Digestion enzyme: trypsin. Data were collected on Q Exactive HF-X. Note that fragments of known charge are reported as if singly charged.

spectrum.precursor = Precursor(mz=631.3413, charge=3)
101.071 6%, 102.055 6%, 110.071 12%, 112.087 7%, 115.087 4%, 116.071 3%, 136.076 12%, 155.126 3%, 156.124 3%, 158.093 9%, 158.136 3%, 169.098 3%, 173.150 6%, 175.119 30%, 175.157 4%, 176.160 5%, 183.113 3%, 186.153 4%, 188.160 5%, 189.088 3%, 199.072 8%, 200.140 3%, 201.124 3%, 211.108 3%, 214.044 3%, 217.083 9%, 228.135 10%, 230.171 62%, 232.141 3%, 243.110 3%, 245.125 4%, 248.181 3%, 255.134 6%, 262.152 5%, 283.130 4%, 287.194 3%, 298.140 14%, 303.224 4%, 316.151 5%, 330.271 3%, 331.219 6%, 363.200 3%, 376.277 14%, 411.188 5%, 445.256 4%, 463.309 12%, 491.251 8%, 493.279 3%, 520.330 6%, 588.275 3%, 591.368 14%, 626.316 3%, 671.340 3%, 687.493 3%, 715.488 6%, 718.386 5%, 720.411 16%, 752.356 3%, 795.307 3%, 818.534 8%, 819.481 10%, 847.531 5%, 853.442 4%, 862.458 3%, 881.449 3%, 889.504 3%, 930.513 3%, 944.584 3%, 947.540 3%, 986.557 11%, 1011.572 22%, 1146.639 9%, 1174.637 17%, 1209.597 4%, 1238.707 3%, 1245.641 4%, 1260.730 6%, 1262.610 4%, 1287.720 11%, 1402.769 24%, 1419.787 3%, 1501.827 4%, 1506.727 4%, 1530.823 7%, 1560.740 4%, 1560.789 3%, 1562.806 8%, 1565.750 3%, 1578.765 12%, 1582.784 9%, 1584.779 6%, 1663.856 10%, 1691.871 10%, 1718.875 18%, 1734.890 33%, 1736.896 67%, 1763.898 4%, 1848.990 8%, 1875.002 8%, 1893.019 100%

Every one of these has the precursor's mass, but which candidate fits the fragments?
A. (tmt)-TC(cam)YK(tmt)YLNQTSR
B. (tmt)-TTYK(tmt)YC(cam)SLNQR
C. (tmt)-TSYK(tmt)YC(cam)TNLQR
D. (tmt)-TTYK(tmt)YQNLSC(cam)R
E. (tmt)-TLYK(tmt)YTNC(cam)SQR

Candidate A.

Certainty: 0.99
Assignments:
- 175.12: y1
- 262.15: y2
- 363.20: y3
- 718.39: y6
- 881.45: y7
- 1238.71: y8
- 331.22: b1
- 491.25: b2
- 1011.57: b4
- 1174.64: b5
- 1287.72: b6
- 158.09: y1-NH3
- 245.13: y2-NH3
- 588.28: y5-NH3
- 303.22: a1
- 626.32: a3
- 1146.64: a5
- 101.07: immonium Q
- 112.09: immonium R-NH3
- 136.08: immonium Y
- 230.17: intact tag